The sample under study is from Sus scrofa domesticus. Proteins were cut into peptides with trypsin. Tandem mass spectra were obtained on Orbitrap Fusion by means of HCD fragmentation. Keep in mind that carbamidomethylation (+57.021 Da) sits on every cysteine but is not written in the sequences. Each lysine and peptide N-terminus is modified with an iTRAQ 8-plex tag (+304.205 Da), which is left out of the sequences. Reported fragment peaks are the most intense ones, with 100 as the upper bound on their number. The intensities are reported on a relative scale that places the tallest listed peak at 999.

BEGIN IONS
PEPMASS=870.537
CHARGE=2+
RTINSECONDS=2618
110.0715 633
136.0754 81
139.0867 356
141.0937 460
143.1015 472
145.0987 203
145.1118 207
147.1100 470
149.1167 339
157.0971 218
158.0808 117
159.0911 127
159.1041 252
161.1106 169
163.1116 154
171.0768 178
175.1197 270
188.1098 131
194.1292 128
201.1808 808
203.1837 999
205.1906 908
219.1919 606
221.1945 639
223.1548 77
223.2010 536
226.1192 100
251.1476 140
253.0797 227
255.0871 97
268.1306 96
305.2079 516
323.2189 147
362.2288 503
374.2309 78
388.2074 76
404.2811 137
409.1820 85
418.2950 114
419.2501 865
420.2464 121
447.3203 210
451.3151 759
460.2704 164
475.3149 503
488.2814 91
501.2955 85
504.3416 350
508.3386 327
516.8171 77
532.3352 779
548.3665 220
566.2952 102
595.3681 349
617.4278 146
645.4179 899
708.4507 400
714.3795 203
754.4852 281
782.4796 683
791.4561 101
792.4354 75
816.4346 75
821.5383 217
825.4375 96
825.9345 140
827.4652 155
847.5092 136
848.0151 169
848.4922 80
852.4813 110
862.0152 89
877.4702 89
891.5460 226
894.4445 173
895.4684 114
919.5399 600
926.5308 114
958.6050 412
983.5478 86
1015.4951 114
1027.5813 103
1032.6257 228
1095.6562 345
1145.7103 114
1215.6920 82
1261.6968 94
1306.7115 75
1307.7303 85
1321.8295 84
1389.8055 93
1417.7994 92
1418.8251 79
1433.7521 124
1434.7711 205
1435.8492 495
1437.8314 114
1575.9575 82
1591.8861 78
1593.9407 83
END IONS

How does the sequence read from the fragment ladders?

The precursor has m/z 870.537 and charge 2+, which gives a neutral mass of 1739.059 Da.

y-ion ladder, read starting at the C-terminus, from H2O plus a proton (19.018):
y1 451.3151: +432.2973 = K(+304.21)
y2 508.3386: +57.0235 = G
y3 595.3681: +87.0295 = S
y4 708.4507: +113.0826 = L/I
y5 821.5383: +113.0876 = L/I
y6 958.6050: +137.0667 = H
y7 1095.6562: +137.0512 = H
y9 1321.8295: +226.1733 = a mass that would fit L/I + L/I
Final y -> MH+: 418.24 = N with the terminal +304.21

b ions: N-terminus first, starting mass one proton (1.007):
b1 419.2501: +418.2428 = N with the terminal +304.21
b2 532.3352: +113.0851 = L/I
b3 645.4179: +113.0827 = L/I
b4 782.4796: +137.0617 = H
b5 919.5399: +137.0603 = H
b6 1032.6257: +113.0858 = L/I
b7 1145.7103: +113.0846 = L/I
Last b -> MH+ - H2O (whole peptide): 576.35 = a stretch that the mass alone does not identify

The matched peptide is NLLHHILSGK, calculated mass 1739.067 Da. The mass differences alone cannot distinguish L from I.

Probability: 99%
Ion assignments: 451.32 = y1 +K, 508.34 = y2 +G, 595.37 = y3 +S, 708.45 = y4 +L, 821.54 = y5 +I, 958.61 = y6 +H, 1095.66 = y7 +H, 1321.83 = y9 +LL, 419.25 = b1 +N, 532.34 = b2 +L, 645.42 = b3 +L, 782.48 = b4 +H, 919.54 = b5 +H, 460.27 = b5^2, 1032.63 = b6 +I, 516.82 = b6^2, 1145.71 = b7 +L, 1215.69 = b8-17, 504.34 = a2, 617.43 = a3, 754.49 = a4, 891.55 = a5, 862.02 = p-17^2, 388.21 = LHH internal, 501.30 = LLHH internal, 110.07 = Imm-H